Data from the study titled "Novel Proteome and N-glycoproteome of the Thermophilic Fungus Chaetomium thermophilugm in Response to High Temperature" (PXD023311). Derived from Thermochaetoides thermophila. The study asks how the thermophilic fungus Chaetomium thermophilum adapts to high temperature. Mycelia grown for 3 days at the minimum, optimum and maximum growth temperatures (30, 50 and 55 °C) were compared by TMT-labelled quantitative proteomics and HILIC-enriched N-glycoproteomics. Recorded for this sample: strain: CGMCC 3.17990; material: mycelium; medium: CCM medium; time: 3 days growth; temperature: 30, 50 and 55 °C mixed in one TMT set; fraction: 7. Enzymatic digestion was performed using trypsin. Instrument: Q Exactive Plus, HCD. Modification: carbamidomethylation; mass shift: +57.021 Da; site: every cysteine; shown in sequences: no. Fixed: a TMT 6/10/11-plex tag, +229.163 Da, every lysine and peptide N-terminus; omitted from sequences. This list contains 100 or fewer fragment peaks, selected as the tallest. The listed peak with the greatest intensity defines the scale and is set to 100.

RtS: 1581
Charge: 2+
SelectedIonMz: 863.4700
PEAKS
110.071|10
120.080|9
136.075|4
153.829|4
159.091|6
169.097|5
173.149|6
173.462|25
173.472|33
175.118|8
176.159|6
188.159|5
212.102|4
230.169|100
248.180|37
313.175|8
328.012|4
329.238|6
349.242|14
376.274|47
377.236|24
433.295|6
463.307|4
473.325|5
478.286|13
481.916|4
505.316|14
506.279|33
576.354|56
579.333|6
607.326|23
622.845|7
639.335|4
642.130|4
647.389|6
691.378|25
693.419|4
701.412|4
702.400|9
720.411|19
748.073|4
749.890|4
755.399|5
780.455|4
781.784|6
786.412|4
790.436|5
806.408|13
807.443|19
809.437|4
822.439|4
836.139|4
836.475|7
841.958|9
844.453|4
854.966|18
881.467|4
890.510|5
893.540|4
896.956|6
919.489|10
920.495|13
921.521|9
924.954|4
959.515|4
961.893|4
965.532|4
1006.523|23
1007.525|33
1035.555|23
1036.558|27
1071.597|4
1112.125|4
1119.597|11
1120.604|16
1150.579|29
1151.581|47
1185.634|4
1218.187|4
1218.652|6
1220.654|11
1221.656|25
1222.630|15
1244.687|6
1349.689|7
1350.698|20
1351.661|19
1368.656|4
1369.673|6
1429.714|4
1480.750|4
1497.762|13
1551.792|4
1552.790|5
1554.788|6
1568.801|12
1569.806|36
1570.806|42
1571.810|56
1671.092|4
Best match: FETLSLDDAEK
Estimated confidence: 0.99
Other contenders: none in contention
Mods: only the fixed ones; Monoisotopic mass: 1724.9238 Da; Precursor error: +0.9 ppm; Share of listed intensity explained: 44%; Source protein: Transcription initiation factor IIF subunit alpha-like protein (CTHT_0029340, G0S846); Species: Chaetomium thermophilum; Stretches of unproven order: none
Annotated peaks:
m/z 376.274: y1 +K
m/z 505.316: y2 +E
m/z 576.354: y3 +A
m/z 691.378: y4 +D
m/z 806.408: y5 +D
m/z 919.489: y6 +L
m/z 1006.523: y7 +S
m/z 1119.597: y8 +L
m/z 1220.654: y9 +T
m/z 1349.689: y10 +E
m/z 377.236: b1 +F
m/z 506.279: b2 +E
m/z 607.326: b3 +T
m/z 720.411: b4 +L
m/z 807.443: b5 +S
m/z 1035.555: b7 +LD
m/z 1150.579: b8 +D
m/z 702.400: b4-H2O
m/z 349.242: a1
m/z 478.286: a2
m/z 579.333: a3
m/z 120.080: imm. F
m/z 230.169: cleaved tag
m/z 1036.558: b7 M+1
m/z 1120.604: y8 M+1